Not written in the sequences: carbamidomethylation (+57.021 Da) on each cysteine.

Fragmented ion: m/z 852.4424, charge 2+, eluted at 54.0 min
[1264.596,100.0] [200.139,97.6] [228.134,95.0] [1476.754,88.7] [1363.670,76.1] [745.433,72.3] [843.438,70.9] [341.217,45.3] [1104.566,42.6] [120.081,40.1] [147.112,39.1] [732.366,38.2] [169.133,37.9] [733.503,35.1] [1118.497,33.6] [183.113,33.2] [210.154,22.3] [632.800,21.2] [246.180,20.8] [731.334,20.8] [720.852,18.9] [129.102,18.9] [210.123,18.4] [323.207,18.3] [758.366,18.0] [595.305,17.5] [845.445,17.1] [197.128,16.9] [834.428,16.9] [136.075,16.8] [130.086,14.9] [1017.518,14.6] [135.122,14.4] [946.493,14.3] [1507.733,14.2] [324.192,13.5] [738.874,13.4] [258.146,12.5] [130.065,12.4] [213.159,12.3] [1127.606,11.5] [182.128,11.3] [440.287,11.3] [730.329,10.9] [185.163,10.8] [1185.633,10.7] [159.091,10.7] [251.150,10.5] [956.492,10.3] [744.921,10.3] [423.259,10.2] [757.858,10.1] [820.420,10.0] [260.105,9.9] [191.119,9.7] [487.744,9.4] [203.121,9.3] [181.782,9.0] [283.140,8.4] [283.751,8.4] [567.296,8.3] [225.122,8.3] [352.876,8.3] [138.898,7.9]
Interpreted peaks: 1264.596 (y11), 200.139 (a2), 228.134 (b2), 1476.754 (y13), 1363.670 (y12), 843.438 (prec-H2O++), 341.217 (b3), 1104.566 (y10), 120.081 (immonium F), 147.112 (y1), 732.366 (y6), 632.800 (y11++), 246.180 (y2), 720.852 (b13-H2O++), 129.102 (y1-H2O), 210.123 (b2-H2O), 323.207 (b3-H2O), 595.305 (y5), 845.445 (y7), 130.086 (y1-NH3), 946.493 (y8), 324.192 (b3-NH3), 738.874 (y13++), 213.159 (int VI), 440.287 (b4), 185.163 (int VI-CO), 251.150 (int LH), 423.259 (b4-NH3), 260.105 (int VC)
Proposed peptides:
1) QVIVCSATLHSFDVK | 99%
Elemental formula: C75H122N20O23S
Protein match: ATP-dependent RNA helicase DDX1 (DDX1, Q92499)
Location: 402-416
Organism: Homo sapiens
Observed mass: 1702.870 Da

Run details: Source organism: Homo sapiens. Sample details: strain: HCA2-hTert; material: primary fibroblasts; genotype: ATG7 knockout; treatment: heavy SILAC labeling (13C6 Arg, 13C6 Lys); time: 4 days of labeling; medium: SILAC MEM with 15% dialyzed FBS; setting: confluent quiescent culture. Fragmentation: HCD.